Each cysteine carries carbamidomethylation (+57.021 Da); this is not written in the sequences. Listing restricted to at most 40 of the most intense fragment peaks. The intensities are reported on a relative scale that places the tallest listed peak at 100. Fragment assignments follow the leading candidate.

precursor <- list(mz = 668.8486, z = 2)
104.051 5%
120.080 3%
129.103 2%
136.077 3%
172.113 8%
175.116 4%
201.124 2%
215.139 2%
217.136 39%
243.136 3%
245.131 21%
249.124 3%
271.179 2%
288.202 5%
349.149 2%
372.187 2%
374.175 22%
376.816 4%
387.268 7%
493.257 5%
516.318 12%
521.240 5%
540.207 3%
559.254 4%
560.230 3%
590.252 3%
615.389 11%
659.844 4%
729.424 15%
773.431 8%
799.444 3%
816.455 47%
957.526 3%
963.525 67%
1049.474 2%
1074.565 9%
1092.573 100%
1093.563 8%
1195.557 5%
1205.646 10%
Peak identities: y1 +R 175.116, y2 +L 288.202, y3 +V 387.268, y4 +E 516.318, y5 +V 615.389, y6 +N 729.424, y7 +S 816.455, y8 +F 963.525, y9 +E 1092.573, y10 +L 1205.646, b2 +ML 245.131, b3 +E 374.175, b4 +F 521.240, y2-NH3 271.179, y9-H2O 1074.565, a2 217.136, prec-H2O²⁺ 659.844, internal FSN 349.149, imm. M 104.051, imm. F 120.080
Peptide candidates:
1) MLEFSNVEVLR 0.99
PTMs: none | Chemical formula: C59H97N15O18S | Calculated monoisotopic mass: 1335.6857 Da | Mass error: -2.3 ppm | Bonds covered: 10 of 10 | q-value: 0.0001 | Protein match: arginine--tRNA ligase (CEY00_Acc23288, A0A2R6Q5D3) | Species: Actinidia chinensis

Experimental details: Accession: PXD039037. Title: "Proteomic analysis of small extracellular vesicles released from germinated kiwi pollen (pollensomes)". The sample derives from Actinidia chinensis. Experimental condition: material: extracellular vesicles from pollen; treatment: germinated pollen; medium: germination medium (10% sucrose, boric acid, calcium nitrate). The digestion used trypsin. MS used: TripleTOF 6600.